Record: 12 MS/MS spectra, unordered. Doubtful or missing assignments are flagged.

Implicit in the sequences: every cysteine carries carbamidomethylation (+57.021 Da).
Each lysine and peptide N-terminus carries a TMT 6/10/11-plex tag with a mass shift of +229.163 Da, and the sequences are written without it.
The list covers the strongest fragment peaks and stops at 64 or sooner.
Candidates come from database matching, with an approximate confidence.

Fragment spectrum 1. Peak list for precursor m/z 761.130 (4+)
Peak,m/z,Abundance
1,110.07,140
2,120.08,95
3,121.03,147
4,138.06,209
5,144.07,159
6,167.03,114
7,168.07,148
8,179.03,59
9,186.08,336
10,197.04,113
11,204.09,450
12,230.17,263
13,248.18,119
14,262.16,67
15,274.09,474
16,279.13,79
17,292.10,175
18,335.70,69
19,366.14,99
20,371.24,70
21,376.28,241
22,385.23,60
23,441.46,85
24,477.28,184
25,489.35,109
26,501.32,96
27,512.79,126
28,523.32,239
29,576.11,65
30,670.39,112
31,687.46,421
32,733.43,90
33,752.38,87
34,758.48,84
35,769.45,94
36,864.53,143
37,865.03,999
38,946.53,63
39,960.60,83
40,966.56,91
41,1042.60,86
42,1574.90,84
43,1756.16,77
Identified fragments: 865.03 = Y0²⁺ | 274.09 = ox NeuAc-H2O | 204.09 = ox HexNAc | 687.46 = y4 | 186.08 = ox HexNAc-H2O | 230.17 = cleaved tag | 376.28 = y1 | 523.32 = b3 | 138.06 = ox HexNAc fragment | 477.28 = b7-H2O²⁺ | 292.10 = ox NeuAc | 144.07 = ox HexNAc fragment | 168.07 = ox HexNAc-2H2O | 110.07 = immonium H | 512.79 = b8-H2O²⁺ | 670.39 = b4 | 366.14 = ox HexHexNAc | 120.08 = immonium F | 769.45 = b5 | 966.56 = Y1²⁺ | 1042.60 = b8 | 960.60 = y7 | 371.24 = y5-NH3²⁺ | 335.70 = b4²⁺ | 262.16 = b3²⁺ | 385.23 = b5²⁺
ID: GVHFVTTAPTLK + O-linked sugar of composition HexNAc2Hex2NeuAc2 (+1312.455 Da) (site open)
Match confidence: 90%
Close rivals: none

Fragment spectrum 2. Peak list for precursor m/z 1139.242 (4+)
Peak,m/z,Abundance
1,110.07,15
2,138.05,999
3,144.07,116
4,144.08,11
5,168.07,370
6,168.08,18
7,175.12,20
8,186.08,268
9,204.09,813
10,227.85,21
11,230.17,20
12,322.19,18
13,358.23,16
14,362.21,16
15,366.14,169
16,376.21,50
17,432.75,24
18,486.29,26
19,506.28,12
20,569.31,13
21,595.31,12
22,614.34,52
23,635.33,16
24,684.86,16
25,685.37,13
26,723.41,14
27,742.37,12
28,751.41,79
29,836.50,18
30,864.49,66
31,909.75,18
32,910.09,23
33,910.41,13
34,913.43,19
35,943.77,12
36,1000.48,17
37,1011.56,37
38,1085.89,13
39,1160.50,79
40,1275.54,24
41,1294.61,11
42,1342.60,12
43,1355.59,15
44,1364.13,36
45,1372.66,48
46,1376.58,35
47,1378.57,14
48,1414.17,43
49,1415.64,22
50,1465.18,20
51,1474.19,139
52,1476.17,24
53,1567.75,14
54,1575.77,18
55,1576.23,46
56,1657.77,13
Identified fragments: 138.05 = ox HexNAc fragment | 204.09 = ox HexNAc | 168.07 = ox HexNAc-2H2O | 186.08 = ox HexNAc-H2O | 366.14 = ox HexHexNAc | 1474.19 = Y1²⁺ | 144.07 = ox HexNAc fragment | 751.41 = b4 | 1160.50 = y9 | 864.49 = b5 | 614.34 = b3 | 376.21 = b4²⁺ | 1372.66 = Y0²⁺ | 1011.56 = b6 | 1376.58 = y11 | 486.29 = b2 | 1275.54 = y10 | 432.75 = b5²⁺ | 175.12 = y1 | 230.17 = cleaved tag | 913.43 = y7 | 322.19 = y2 | 836.50 = a5 | 1000.48 = y8 | 635.33 = b9²⁺ | 358.23 = b1 | 684.86 = b10²⁺ | 110.07 = immonium H | 1567.75 = b12-NH3 | 723.41 = a4 | 569.31 = b8-H2O²⁺ | 506.28 = b6²⁺ | 742.37 = y5 | 595.31 = y4
ID: QQQHLFGSNVTDCSGNFCLFR carrying about 1810 Da of N-glycan of unsettled composition
Match confidence: 90%
Close rivals: none

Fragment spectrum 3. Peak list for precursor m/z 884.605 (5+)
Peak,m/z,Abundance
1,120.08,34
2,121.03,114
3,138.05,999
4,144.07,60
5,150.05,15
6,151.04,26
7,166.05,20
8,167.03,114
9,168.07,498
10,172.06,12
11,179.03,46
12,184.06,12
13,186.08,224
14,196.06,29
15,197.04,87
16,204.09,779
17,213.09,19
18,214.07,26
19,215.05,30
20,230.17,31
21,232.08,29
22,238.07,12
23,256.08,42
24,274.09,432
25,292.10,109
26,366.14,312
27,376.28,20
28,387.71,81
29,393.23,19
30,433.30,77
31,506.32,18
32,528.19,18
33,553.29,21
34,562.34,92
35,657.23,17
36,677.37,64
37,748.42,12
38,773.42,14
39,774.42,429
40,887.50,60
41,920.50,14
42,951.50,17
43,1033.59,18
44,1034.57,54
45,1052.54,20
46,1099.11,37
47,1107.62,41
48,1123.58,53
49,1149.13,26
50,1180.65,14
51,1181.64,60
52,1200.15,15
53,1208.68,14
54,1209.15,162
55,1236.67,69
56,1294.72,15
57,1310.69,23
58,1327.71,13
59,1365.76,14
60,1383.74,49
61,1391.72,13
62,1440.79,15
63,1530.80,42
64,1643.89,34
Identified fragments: 138.05 = ox HexNAc fragment | 204.09 = ox HexNAc | 168.07 = ox HexNAc-2H2O | 274.09 = ox NeuAc-H2O | 774.42 = y5 | 366.14 = ox HexHexNAc | 186.08 = ox HexNAc-H2O | 1209.15 = Y1²⁺ | 292.10 = ox NeuAc | 562.34 = y3 | 387.71 = y5²⁺ | 433.30 = y2 | 677.37 = y4 | 144.07 = ox HexNAc fragment | 887.50 = y6 | 1181.64 = y8 | 1034.57 = y7 | 1107.62 = Y0²⁺ | 120.08 = immonium F | 230.17 = cleaved tag | 1310.69 = b10-NH3 | 376.28 = y1 | 393.23 = b1 | 213.09 = int PD | 528.19 = ox Hex2HexNAc | 1033.59 = b8 | 506.32 = b2 | 657.23 = ox HexHexNAcNeuAc | 1294.72 = y9 | 1180.65 = b9 | 920.50 = b7 | 1365.76 = y10 | 1391.72 = Y3²⁺ | 748.42 = b5
ID: YLGN[Glycan:HexNAc4Hex5NeuAc2]ATAIFFLPDEGK
Match confidence: 90%
Close rivals: none

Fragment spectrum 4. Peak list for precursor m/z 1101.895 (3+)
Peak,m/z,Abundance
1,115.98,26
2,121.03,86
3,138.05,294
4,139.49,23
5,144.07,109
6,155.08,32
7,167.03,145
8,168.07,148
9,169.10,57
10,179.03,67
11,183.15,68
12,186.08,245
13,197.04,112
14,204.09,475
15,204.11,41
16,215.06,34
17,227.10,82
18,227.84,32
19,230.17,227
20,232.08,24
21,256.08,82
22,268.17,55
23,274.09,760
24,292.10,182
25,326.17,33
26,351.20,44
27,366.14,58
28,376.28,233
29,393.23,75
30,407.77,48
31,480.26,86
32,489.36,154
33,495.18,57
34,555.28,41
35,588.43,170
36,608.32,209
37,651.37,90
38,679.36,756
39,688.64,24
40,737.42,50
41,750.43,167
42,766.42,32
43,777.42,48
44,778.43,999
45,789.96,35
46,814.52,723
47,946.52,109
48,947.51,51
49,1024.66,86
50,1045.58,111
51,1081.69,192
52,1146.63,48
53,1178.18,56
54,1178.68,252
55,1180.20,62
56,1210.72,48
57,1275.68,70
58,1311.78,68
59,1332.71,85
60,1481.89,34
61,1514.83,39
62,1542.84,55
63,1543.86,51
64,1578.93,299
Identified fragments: 778.43 = b5 | 274.09 = ox NeuAc-H2O | 679.36 = b4 | 814.52 = y5 | 204.09 = ox HexNAc | 1578.93 = y13 | 138.05 = ox HexNAc fragment | 1178.68 = Y0²⁺ | 186.08 = ox HexNAc-H2O | 376.28 = y1 | 230.17 = cleaved tag | 608.32 = b3 | 1081.69 = y8 | 292.10 = ox NeuAc | 588.43 = y3 | 750.43 = a5 | 489.36 = y2 | 168.07 = ox HexNAc-2H2O | 1045.58 = b8 | 144.07 = ox HexNAc fragment | 946.52 = b7 | 651.37 = a4 | 1024.66 = y7 | 480.26 = b2 | 1332.71 = b11 | 227.10 = int PE | 393.23 = b1 | 1275.68 = b10 | 1311.78 = y10 | 366.14 = ox HexHexNAc | 169.10 = int PA | 1542.84 = b13 | 268.17 = int AVP | 407.77 = y5²⁺ | 1210.72 = y9 | 1146.63 = b9 | 555.28 = int PAVTEG | 1514.83 = a13 | 789.96 = y13²⁺ | 1481.89 = y12 | 326.17 = int PEV | 155.08 = int GP
ID: YSQAVPAVTEGPIPEVLK with O-linked sugar of composition HexNAc1Hex1NeuAc2 (+947.323 Da); the site is not settled
Match confidence: 90%
Close rivals: none

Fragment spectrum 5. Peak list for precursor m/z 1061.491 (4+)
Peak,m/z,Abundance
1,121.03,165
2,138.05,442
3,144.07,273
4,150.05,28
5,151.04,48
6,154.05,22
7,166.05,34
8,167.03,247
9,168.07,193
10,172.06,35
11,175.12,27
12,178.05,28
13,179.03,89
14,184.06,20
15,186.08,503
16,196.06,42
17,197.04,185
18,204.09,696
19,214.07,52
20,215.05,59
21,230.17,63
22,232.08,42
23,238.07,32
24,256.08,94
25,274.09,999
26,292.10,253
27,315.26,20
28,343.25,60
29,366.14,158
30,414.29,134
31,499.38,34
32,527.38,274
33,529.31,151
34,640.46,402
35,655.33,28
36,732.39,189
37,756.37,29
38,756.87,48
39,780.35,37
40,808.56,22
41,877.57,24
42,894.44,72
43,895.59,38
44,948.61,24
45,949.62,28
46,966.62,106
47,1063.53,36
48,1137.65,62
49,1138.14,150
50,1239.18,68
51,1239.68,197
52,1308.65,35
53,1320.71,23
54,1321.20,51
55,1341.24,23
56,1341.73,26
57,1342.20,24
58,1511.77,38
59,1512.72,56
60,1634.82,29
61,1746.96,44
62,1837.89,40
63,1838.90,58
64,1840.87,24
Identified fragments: 274.09 = ox NeuAc-H2O | 204.09 = ox HexNAc | 186.08 = ox HexNAc-H2O | 138.05 = ox HexNAc fragment | 640.46 = b4 | 527.38 = b3 | 144.07 = ox HexNAc fragment | 292.10 = ox NeuAc | 1239.68 = Y1²⁺ iso1 | 168.07 = ox HexNAc-2H2O | 366.14 = ox HexHexNAc | 529.31 = y5 | 1138.14 = Y0²⁺ iso1 | 414.29 = b2 | 966.62 = b8 | 1239.18 = Y1²⁺ | 230.17 = cleaved tag | 1137.65 = Y0²⁺ | 343.25 = b1 | 1308.65 = y13 | 499.38 = a3 | 1634.82 = y17 | 949.62 = b8-H2O iso1 | 175.12 = y1 | 877.57 = b7-H2O | 948.61 = b8-H2O | 315.26 = a1
ID: LAILPASAPPATSNPDPAVSR, carrying O-linked sugar of composition HexNAc3Hex3NeuAc3 (+1968.683 Da) at an undetermined site
Match confidence: 90%
Close rivals: none

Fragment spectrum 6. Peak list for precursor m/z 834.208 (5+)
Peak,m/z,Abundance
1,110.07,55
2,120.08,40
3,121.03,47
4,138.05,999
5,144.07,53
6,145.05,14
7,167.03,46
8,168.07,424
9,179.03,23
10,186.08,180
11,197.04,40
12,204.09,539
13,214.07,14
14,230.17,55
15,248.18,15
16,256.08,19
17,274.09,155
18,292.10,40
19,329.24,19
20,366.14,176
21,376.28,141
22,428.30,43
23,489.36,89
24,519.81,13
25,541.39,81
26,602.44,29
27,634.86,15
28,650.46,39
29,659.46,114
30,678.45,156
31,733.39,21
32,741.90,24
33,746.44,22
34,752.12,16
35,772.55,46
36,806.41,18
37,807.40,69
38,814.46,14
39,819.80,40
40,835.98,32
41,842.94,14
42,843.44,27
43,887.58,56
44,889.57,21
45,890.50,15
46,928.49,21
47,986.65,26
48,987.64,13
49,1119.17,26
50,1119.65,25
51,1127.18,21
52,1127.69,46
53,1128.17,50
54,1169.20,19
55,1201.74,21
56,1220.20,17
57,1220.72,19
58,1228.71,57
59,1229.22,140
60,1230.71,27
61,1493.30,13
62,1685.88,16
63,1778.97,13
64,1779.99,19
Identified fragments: 138.05 = ox HexNAc fragment | 204.09 = ox HexNAc | 168.07 = ox HexNAc-2H2O | 186.08 = ox HexNAc-H2O | 366.14 = ox HexHexNAc | 678.45 = b4 | 274.09 = ox NeuAc-H2O | 376.28 = y1 | 1229.22 = Y1²⁺ iso1 | 659.46 = y4 | 489.36 = y2 | 541.39 = b3 | 1228.71 = Y1²⁺ | 887.58 = y6 | 230.17 = cleaved tag | 110.07 = immonium H | 144.07 = ox HexNAc fragment | 772.55 = y5 | 1127.69 = Y0²⁺ iso1 | 428.30 = b2 | 292.10 = ox NeuAc | 650.46 = a4 | 602.44 = y3 | 986.65 = y7 | 1127.18 = Y0²⁺ | 1201.74 = y9 | 329.24 = b1
ID: VVLHPN[Glycan:HexNAc4Hex5NeuAc1]YSQVDIGLIK
Match confidence: 90%
Close rivals: none

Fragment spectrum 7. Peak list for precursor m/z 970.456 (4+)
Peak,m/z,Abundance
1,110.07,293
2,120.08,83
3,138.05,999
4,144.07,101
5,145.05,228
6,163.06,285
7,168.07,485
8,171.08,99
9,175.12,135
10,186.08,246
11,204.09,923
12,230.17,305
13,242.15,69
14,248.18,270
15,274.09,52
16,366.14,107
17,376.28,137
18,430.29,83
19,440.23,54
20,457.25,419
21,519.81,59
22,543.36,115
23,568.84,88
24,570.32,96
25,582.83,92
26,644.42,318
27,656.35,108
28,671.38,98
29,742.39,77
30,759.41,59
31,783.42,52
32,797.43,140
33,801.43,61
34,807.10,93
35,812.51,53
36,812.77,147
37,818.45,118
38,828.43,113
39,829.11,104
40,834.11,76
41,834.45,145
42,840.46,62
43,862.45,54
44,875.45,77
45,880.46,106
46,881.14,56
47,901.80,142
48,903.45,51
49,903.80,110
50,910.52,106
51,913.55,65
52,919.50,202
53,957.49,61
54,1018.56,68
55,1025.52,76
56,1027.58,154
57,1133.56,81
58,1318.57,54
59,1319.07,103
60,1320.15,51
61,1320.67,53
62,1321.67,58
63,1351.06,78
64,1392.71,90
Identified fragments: 138.05 = ox HexNAc fragment | 204.09 = ox HexNAc | 168.07 = ox HexNAc-2H2O | 457.25 = y4 | 644.42 = b4 | 230.17 = cleaved tag | 110.07 = immonium H | 186.08 = ox HexNAc-H2O | 919.50 = y8 | 834.45 = Y0³⁺ iso1 | 901.80 = Y1³⁺ | 175.12 = y1 | 818.45 = y7 | 656.35 = b10²⁺ | 366.14 = ox HexHexNAc | 144.07 = ox HexNAc fragment | 671.38 = y6 | 582.83 = b9²⁺ | 430.29 = b2 | 120.08 = immonium F | 834.11 = Y0³⁺ | 1018.56 = y9 | 913.55 = b7 | 801.43 = y7-NH3 | 440.23 = y4-NH3 | 812.51 = b6
ID: TVLTPATNHM[Oxidation]GN[Glycan:HexNAc2Hex6]VTFTIPANR
Match confidence: 90%
Close rivals: none

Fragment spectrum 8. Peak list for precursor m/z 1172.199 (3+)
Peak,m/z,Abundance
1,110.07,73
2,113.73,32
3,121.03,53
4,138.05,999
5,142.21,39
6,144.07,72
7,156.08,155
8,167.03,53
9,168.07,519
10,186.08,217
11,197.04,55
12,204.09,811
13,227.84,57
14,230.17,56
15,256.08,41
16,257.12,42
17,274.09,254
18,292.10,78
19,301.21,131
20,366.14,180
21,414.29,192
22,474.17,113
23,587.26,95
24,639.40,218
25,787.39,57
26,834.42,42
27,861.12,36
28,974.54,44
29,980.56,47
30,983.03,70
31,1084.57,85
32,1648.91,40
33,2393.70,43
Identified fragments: 138.05 = ox HexNAc fragment | 204.09 = ox HexNAc | 168.07 = ox HexNAc-2H2O | 274.09 = ox NeuAc-H2O | 639.40 = b4 | 186.08 = ox HexNAc-H2O | 414.29 = b2 | 366.14 = ox HexHexNAc | 156.08 = y1 | 301.21 = b1 | 474.17 = y4 | 587.26 = y5 | 1084.57 = Y1²⁺ | 292.10 = ox NeuAc | 110.07 = immonium H | 144.07 = ox HexNAc fragment | 983.03 = Y0²⁺ | 787.39 = y7 | 230.17 = cleaved tag | 257.12 = y2
ID: ALPQPQN[Glycan:HexNAc3Hex4NeuAc1]VTSLLGCTH as its M+1 isotope
Match confidence: 90%
Close rivals: none

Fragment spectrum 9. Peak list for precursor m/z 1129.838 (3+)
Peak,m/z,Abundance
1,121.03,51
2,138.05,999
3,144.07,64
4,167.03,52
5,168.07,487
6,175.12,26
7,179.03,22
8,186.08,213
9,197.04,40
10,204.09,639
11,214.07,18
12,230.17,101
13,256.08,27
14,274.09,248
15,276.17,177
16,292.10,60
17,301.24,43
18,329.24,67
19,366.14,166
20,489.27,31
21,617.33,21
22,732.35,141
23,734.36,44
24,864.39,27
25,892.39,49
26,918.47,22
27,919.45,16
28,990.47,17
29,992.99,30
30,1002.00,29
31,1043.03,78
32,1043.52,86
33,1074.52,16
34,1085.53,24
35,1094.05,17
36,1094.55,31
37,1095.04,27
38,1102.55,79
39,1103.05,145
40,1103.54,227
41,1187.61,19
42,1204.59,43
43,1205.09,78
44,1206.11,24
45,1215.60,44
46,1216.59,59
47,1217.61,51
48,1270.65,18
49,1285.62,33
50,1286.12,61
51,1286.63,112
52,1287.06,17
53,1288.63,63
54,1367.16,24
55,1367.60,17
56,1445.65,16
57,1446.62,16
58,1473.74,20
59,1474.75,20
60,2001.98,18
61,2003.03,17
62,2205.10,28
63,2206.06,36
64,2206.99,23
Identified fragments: no assignments
ID: no reliable match

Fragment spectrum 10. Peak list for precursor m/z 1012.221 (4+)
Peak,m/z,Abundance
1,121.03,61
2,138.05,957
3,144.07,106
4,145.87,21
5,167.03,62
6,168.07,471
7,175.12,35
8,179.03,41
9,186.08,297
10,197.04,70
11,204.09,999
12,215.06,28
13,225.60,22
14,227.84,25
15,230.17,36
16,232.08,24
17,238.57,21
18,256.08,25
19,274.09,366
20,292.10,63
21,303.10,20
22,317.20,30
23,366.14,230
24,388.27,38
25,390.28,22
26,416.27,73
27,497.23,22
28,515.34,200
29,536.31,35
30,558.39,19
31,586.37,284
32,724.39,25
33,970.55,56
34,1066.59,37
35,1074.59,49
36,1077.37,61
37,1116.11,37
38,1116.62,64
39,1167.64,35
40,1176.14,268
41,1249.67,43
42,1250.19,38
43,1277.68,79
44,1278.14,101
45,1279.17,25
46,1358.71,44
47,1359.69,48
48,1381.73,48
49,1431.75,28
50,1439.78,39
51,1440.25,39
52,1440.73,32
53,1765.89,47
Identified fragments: 204.09 = ox HexNAc | 138.05 = ox HexNAc fragment | 168.07 = ox HexNAc-2H2O | 274.09 = ox NeuAc-H2O | 186.08 = ox HexNAc-H2O | 586.37 = b4 | 1176.14 = Y1²⁺ | 366.14 = ox HexHexNAc | 515.34 = b3 | 144.07 = ox HexNAc fragment | 1277.68 = Y2²⁺ | 416.27 = b2 | 292.10 = ox NeuAc | 970.55 = b8 | 1074.59 = Y0²⁺ | 1358.71 = Y3²⁺ | 388.27 = a2 | 1066.59 = b10-H2O | 230.17 = cleaved tag | 175.12 = y1 | 536.31 = y4 | 317.20 = b1 | 724.39 = y6
ID: SVVAPATDGGLNLTSTFLR with an N-glycan of about 1898 Da, composition not settled
Match confidence: 90%
Close rivals: none

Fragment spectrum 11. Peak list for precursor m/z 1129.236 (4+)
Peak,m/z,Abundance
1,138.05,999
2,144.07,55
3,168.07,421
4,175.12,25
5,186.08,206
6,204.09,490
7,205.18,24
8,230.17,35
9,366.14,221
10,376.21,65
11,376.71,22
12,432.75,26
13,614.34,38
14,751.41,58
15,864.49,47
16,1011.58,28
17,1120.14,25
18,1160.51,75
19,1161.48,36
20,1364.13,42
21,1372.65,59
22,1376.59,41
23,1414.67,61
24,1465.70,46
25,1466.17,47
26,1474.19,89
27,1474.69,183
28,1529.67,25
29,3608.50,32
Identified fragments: 138.05 = ox HexNAc fragment | 204.09 = ox HexNAc | 168.07 = ox HexNAc-2H2O | 366.14 = ox HexHexNAc | 186.08 = ox HexNAc-H2O | 1474.69 = Y1²⁺ iso1 | 1474.19 = Y1²⁺ | 1160.51 = y9 | 376.21 = b4²⁺ | 1372.65 = Y0²⁺ | 751.41 = b4 | 144.07 = ox HexNAc fragment | 864.49 = b5 | 1376.59 = y11 | 614.34 = b3 | 230.17 = cleaved tag | 1011.58 = b6 | 432.75 = b5²⁺ | 175.12 = y1
ID: QQQHLFGSNVTDCSGNFCLFR, glycosylated (about 1769 Da of glycan, composition uncertain), taking the precursor as the M+1 isotope peak
Match confidence: 90%
Close rivals: none

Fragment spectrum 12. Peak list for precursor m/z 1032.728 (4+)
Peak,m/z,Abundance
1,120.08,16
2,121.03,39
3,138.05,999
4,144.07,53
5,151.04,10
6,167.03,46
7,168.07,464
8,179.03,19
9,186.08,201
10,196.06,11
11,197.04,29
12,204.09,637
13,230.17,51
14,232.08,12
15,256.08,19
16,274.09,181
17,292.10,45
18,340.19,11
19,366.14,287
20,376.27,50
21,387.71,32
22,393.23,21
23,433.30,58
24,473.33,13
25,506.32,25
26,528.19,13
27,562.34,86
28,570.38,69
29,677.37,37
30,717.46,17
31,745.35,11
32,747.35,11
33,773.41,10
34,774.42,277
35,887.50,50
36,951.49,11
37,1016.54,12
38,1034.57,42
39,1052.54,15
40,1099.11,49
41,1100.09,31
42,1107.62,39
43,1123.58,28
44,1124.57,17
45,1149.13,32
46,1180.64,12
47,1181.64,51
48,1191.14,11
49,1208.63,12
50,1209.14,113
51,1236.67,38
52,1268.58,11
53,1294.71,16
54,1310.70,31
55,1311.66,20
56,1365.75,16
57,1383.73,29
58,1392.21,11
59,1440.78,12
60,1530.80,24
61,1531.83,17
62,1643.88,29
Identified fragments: 138.05 = ox HexNAc fragment | 204.09 = ox HexNAc | 168.07 = ox HexNAc-2H2O | 366.14 = ox HexHexNAc | 774.42 = y5 | 186.08 = ox HexNAc-H2O | 274.09 = ox NeuAc-H2O | 1209.14 = Y1²⁺ | 562.34 = y3 | 433.30 = y2 | 144.07 = ox HexNAc fragment | 1181.64 = y8 | 230.17 = cleaved tag | 887.50 = y6 | 376.27 = y1 | 292.10 = ox NeuAc | 1034.57 = y7 | 1107.62 = Y0²⁺ | 677.37 = b4 | 387.71 = y5²⁺ | 1310.70 = b10-NH3 | 506.32 = b2 | 393.23 = b1 | 1294.71 = y9 | 120.08 = immonium F | 1365.75 = y10 | 528.19 = ox Hex2HexNAc | 1016.54 = b8-NH3 | 1180.64 = b9 | 1440.78 = b11
ID: YLGN[Glycan:HexNAc4Hex5NeuAc1]ATAIFFLPDEGK
Match confidence: 90%
Close rivals: none

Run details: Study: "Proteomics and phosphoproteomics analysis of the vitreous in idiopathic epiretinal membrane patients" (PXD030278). Sample organism: Homo sapiens. Conditions of this sample: material: vitreous humor. The proteins underwent trypsin digestion. The spectra come from Orbitrap Exploris 480, and fragmentation was by HCD.